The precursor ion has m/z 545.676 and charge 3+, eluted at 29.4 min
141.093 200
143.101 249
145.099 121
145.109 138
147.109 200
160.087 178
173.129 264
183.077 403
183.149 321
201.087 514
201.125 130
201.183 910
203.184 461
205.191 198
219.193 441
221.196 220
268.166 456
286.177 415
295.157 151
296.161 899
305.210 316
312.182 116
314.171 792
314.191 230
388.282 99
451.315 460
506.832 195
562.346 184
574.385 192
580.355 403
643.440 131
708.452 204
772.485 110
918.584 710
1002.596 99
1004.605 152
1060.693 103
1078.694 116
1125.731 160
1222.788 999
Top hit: [Acetyl]-ASLVPLK[iTRAQ8plex]EK[iTRAQ8plex]
Probability: 99%
Formula: C61[13C]14H131N17[15N]2O20; Matched intensity: 47%; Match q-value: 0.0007; Protein match: ATP synthase F(0) complex subunit f, mitochondrial (Atp5mf, P56135); Protein's organism: Mus musculus; Order not shown by the fragments: A1-S2
Peak labels:
183.077	b2-H2O+
201.087	b2+
286.177	a3+
296.161	b3-H2O+
305.210	tag ion
314.171	b3+
451.315	y1+
506.832	y3++
562.346	y2-H2O+
580.355	y2+
643.440	PLK[iTRAQ8plex] internal
772.485	PLK[iTRAQ8plex]E internal
1125.731	y4+
1222.788	y5+

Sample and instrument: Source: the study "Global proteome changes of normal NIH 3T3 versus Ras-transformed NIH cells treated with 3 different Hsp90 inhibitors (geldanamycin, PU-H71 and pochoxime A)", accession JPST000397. This one is from Mus musculus. Sample details: material: cultured fibroblast cells; time: 24 h treatment; medium: DMEM with 10% fetal bovine serum; mixed in run: normal NIH-3T3 and Ras-transformed NIH-3T3 cells treated with vehicle (DMSO), geldanamycin, PU-H71 or pochoxime A. Peptides were generated by digestion with trypsin. Source instrument: TripleTOF 5600.